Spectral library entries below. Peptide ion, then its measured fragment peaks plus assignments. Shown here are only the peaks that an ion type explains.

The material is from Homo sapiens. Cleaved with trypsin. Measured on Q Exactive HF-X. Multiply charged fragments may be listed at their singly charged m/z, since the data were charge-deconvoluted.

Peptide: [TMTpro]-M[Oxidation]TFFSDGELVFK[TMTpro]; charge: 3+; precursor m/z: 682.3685
120.081 71 imm(F)
173.056 4 internal DG
185.165 9 internal LV-CO
187.072 18 internal GE
203.066 6 internal SD
213.160 3 internal LV
235.108 4 internal FS
243.134 2 internal EL
260.088 10 internal SDG
284.088 3 internal DGE-H2O
300.156 3 internal GEL
302.098 8 internal DGE
305.214 8 cleaved tag
332.125 4 internal FSD-H2O
350.135 3 internal FSD
389.130 4 internal SDGE
407.156 5 internal FSDG
451.321 49 y_1
452.251 13 b_1
489.300 4 b_2-CH4SO
535.287 7 b_2-H2O
553.298 27 b_2
598.390 100 y_2
636.369 11 b_3-CH4SO
672.372 19 a_3
697.458 27 y_3
700.367 59 b_3
783.437 10 b_4-CH4SO
810.542 5 y_4
819.440 5 a_4
847.436 32 b_4
870.470 5 b_5-CH4SO
916.457 3 b_5-H2O
934.469 13 b_5
985.496 8 b_6-CH4SO
1031.484 3 b_6-H2O
1042.519 6 b_7-CH4SO
1049.495 11 b_6
1088.506 5 b_7-H2O
1106.517 15 b_7
1171.561 18 b_8-CH4SO
1207.563 4 a_8
1217.550 3 b_8-H2O
1235.560 25 b_8
Confidence in the match: confident, 99%

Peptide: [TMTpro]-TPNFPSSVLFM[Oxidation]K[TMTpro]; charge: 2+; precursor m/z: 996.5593
120.081 9 imm(F)
305.214 32 cleaved tag
359.172 13 internal PNF
371.192 6 internal PSSV
378.268 23 a_1
406.263 100 b_1
451.320 49 y_1
484.276 4 internal PSSVL
534.358 28 y_2-CH4SO
589.364 4 a_3
598.356 10 y_2
617.359 23 b_3
631.343 6 internal PSSVLF
681.426 27 y_3-CH4SO
736.433 26 a_4
745.424 15 y_3
764.428 36 b_4
794.511 24 y_4-CH4SO
858.510 9 y_4
893.578 4 y_5-CH4SO
980.613 7 y_6-CH4SO
1017.533 4 b_7-H2O
1035.543 8 b_7
1067.642 4 y_7-CH4SO
1116.597 7 b_8-H2O
1134.610 13 b_8
1164.696 36 y_8-CH4SO
1228.696 15 y_8
1247.695 12 b_9
1311.767 7 y_9-CH4SO
1366.763 5 a_10
1394.761 4 b_10
1522.860 29 y_11-CH4SO
1586.850 7 y_11
Confidence in the match: confident, 99%